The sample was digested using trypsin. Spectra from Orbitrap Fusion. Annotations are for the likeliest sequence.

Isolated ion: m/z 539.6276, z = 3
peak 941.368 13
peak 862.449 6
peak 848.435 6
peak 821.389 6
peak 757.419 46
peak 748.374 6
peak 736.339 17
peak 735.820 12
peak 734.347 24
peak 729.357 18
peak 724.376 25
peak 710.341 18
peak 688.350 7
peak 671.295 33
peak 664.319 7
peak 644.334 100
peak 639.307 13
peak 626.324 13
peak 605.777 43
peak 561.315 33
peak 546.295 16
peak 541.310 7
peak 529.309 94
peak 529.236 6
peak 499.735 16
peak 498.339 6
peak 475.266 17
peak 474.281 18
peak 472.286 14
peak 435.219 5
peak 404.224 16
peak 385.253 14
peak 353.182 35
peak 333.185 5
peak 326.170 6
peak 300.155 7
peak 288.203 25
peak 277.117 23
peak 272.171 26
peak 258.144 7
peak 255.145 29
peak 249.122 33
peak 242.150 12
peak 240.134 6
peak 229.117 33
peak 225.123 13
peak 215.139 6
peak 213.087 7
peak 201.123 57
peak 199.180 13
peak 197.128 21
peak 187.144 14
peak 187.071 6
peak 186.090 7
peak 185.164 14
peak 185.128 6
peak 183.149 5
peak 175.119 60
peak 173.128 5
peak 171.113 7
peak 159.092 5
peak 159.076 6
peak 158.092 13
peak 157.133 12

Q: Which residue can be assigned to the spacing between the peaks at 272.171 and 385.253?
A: The gap amounts to 113.082; the matching residue is leucine or isoleucine (L/I) at residue mass 113.084.

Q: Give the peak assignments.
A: y(1)-17 158.092, b(2) 171.113, y(1) 175.119, b(3)-18 240.134, y(2)-17 255.145, b(3) 258.144, y(2) 272.171, y(3) 385.253, y(4) 472.286, y(5) 529.309, y(6)-18 626.324, y(6) 644.334, b(8)-18 729.357, y(7) 757.419

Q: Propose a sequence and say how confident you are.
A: LGSMGVTTLLDGSLPR
Certainty: confident

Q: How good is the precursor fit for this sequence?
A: Theoretical m/z 539.6274; mass error +0.4 ppm.

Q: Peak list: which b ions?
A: b2 and b3.

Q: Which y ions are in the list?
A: y1, y2, y3, y4, y5, y6 and y7.